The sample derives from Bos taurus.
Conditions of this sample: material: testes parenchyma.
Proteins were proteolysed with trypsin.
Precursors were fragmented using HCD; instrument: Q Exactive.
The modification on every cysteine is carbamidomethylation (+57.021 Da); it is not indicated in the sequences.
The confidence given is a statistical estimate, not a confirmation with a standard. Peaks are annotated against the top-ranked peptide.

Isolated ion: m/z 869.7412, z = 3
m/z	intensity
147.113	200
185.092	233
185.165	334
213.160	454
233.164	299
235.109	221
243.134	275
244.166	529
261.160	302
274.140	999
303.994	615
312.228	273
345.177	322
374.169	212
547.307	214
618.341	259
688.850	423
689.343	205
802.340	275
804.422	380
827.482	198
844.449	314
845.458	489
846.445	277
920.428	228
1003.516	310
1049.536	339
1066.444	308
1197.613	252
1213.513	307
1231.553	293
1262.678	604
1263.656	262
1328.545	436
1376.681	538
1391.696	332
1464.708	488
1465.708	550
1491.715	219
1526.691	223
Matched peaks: 147.113 is y1 | 345.177 is y3-H2O | 374.169 is int. PFE | 547.307 is y5 | 618.341 is y6 | 688.850 is y12 2+ | 804.422 is y7 | 1003.516 is y9 | 1213.513 is b12-H2O | 1231.553 is y23-NH3 2+ | 1376.681 is y12 | 1491.715 is y13
Candidate: QTEAPAGTCTVDPFEAQWAALESK, 0.90
Formula: C113H171N29O40S
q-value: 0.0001
Taxon: Bos taurus